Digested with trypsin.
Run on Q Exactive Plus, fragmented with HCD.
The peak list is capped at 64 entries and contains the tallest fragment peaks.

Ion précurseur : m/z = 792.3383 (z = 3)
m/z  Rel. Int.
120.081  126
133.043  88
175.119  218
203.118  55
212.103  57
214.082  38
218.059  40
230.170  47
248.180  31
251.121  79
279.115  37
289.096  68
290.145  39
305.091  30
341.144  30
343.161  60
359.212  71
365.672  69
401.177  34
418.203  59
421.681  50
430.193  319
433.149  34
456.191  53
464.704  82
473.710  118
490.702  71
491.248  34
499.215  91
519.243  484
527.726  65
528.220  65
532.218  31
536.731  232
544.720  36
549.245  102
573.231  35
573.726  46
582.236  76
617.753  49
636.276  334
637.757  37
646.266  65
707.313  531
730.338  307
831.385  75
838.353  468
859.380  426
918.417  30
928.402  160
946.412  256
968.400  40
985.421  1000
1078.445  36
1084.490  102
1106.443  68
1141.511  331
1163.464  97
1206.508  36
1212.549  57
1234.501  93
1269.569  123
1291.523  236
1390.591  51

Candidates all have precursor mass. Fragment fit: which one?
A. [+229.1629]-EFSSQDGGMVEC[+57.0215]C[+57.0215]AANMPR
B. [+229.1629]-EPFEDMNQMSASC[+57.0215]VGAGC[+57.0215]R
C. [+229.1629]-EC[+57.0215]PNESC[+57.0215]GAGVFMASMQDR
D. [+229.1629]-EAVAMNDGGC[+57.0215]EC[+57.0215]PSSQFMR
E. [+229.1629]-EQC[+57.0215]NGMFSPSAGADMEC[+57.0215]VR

Answer: C
Ion types: b and y; matched: 2 for A, 2 for B, 22 for C, 2 for D and 2 for E.

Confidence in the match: very strong, 99%
Peak identities: {"y_1 +R": 175.119, "y_2 +D": 290.145, "y_3 +Q": 418.203, "y_4 +M": 549.245, "y_5 +S": 636.276, "y_6 +A": 707.313, "y_7 +M": 838.353, "y_8 +F": 985.421, "y_9 +V": 1084.490, "y_10 +G": 1141.511, "y_11 +A": 1212.549, "y_12 +G": 1269.569, "b_1 +[+229.1629]-E": 359.212, "b_2 +C[+57.0215]": 519.243, "b_4 +PN": 730.338, "b_5 +E": 859.380, "b_6 +S": 946.412, "b_7 +C[+57.0215]": 1106.443, "b_8 +G": 1163.464, "b_9 +A": 1234.501, "b_10 +G": 1291.523, "b_11 +V": 1390.591, "y_3-NH3": 401.177, "y_4-NH3": 532.218, "y_8-NH3": 968.400, "b_6-H2O": 928.402, "a_2": 491.248, "a_5": 831.385, "a_6": 918.417, "a_7": 1078.445, "a_9": 1206.508, "int. PN": 212.103, "int. C[+57.0215]G": 218.059, "int. FM-CO": 251.121, "int. FM": 279.115, "int. C[+57.0215]GA": 289.096, "int. SC[+57.0215]G": 305.091, "int. PNE": 341.144, "immonium F": 120.081, "immonium C(cam)": 133.043, "whole tag": 230.170}